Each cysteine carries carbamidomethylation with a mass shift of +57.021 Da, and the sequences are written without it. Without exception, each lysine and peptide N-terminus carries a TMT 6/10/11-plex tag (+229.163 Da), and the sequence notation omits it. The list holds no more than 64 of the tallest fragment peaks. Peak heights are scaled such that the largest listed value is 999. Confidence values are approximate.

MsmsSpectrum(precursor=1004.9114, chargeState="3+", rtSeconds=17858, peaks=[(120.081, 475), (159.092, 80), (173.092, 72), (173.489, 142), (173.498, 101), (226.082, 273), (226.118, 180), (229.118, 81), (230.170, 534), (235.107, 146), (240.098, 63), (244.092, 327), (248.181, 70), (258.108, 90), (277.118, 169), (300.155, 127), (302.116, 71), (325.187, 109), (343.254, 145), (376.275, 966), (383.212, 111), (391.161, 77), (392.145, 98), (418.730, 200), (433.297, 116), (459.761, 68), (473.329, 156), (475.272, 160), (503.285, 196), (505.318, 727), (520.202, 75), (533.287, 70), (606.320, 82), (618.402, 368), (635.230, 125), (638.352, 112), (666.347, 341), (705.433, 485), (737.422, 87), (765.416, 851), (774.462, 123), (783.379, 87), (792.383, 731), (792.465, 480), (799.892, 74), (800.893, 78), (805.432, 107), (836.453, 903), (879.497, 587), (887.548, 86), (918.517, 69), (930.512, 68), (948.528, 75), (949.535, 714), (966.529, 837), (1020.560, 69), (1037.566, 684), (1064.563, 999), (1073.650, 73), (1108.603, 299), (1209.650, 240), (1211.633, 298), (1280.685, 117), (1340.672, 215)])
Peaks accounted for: 230.17: whole tag; 376.28: y1+; 433.30: y2+; 774.46: y5+; 805.43: b5+; 887.55: y6+; 918.52: b6+; 1073.65: y8+
ID: M(+15.99)ISDLLASGIQPLQNLSVLNQVGK [very likely, 90%]
Mods: oxidation on M1 | Elemental formula: C127[13C]8H232N32[15N]2O40S | Theoretical neutral mass: 3011.7095 Da | Mass error: +1.0 ppm | Explained intensity: 12% | Bonds covered: 7 of 23 | Neutral mass: 3011.712 Da | Order not shown by the fragments: M1-L5, A7-L16, S17-V18, N20-V22

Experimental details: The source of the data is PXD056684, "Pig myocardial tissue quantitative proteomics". organism=Sus scrofa domesticus. Sample conditions: strain: Large White; material: myocardial tissue. Digest: trypsin. Instrument: Orbitrap Fusion; fragmentation: HCD.